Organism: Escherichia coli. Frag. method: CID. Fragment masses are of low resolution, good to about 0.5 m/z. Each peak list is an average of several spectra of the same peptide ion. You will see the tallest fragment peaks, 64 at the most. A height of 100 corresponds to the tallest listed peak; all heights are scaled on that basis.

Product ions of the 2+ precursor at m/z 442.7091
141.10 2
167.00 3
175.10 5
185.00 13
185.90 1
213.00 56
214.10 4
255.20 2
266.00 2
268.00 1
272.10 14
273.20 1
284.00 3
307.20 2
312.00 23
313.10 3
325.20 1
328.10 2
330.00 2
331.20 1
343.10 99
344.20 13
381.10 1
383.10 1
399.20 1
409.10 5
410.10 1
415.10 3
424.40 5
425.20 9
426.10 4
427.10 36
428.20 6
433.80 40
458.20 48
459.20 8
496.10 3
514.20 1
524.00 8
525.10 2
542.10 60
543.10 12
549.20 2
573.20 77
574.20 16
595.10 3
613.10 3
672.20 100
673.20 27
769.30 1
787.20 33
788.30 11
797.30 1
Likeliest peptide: PDVDDAPR
How sure: 99%
Mods: none
Formula: C36H57N11O15
Share of listed intensity explained: 91%
Organism: Escherichia coli
Order not shown by the fragments: none
Assigned peaks: 175.10 -> y1+ | 272.10 -> y2+ | 343.10 -> y3+ | 458.20 -> y4+ | 573.20 -> y5+ | 672.20 -> y6+ | 787.20 -> y7+ | 213.00 -> b2+ | 312.00 -> b3+ | 427.10 -> b4+ | 542.10 -> b5+ | 613.10 -> b6+ | 409.10 -> b4-H2O+ | 524.00 -> b5-H2O+ | 595.10 -> b6-H2O+ | 185.00 -> a2+ | 284.00 -> a3+ | 433.80 -> prec-H2O++ | 410.10 -> b4-H2O+ isotope | 428.20 -> b4+ isotope | 459.20 -> y4+ isotope | 525.10 -> b5-H2O+ isotope | 543.10 -> b5+ isotope | 574.20 -> y5+ isotope | 673.20 -> y6+ isotope | 788.30 -> y7+ isotope